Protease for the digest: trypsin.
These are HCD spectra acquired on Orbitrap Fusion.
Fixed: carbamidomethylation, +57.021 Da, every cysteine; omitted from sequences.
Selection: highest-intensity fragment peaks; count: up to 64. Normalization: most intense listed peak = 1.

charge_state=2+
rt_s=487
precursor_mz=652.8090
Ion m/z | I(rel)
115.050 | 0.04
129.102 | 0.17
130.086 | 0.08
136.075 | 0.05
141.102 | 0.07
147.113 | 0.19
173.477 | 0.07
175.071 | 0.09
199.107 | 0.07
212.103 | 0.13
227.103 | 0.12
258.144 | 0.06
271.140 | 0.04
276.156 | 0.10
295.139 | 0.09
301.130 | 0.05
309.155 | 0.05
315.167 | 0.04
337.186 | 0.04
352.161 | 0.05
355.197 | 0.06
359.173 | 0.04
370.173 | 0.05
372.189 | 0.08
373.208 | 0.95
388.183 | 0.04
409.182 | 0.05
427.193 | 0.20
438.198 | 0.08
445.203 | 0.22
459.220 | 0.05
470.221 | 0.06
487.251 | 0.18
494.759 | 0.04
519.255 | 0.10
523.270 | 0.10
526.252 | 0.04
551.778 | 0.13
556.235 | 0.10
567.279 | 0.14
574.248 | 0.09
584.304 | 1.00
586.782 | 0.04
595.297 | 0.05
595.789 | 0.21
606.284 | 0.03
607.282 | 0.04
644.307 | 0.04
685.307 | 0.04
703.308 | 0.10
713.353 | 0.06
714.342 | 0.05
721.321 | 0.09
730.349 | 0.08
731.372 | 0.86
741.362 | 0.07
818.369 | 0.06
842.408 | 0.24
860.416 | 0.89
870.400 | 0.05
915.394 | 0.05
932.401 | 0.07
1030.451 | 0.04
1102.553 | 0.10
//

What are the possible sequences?
#1 DSK(+114.04)EFPNPEK	0.99

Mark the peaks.
129.102: y1-H2O; 130.086: y1-NH3; 147.113: y1; 175.071: a2; 199.107: PE-CO internal; 212.103: PN internal; 227.103: PE internal; 258.144: y2-H2O; 276.156: y2; 309.155: PNP internal; 355.197: y3-H2O; 359.173: FPN internal; 372.189: K(+114.04)E internal; 373.208: y3; 427.193: b3-H2O; 438.198: PNPE internal; 445.203: b3; 459.220: SK(+114.04)E internal; 470.221: y4-NH3; 487.251: y4; 519.255: K(+114.04)EF internal; 551.778: y8++; 556.235: b4-H2O; 567.279: y5-NH3; 574.248: b4; 584.304: y5; 586.782: y9-NH3++; 595.297: y9++; 606.284: SK(+114.04)EF internal; 703.308: b5-H2O; 714.342: y6-NH3; 721.321: b5; 731.372: y6; 818.369: b6; 842.408: y7-H2O; 860.416: y7; 1102.553: y8

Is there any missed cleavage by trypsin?
No site was missed.

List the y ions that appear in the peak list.
y1, y2, y3, y4, y5, y6, y7, y8 and y9.

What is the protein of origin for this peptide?
Cytochrome P450 2C50 (Cyp2c50, Q91X77), residues 397 to 406 (shared; other genes: 1).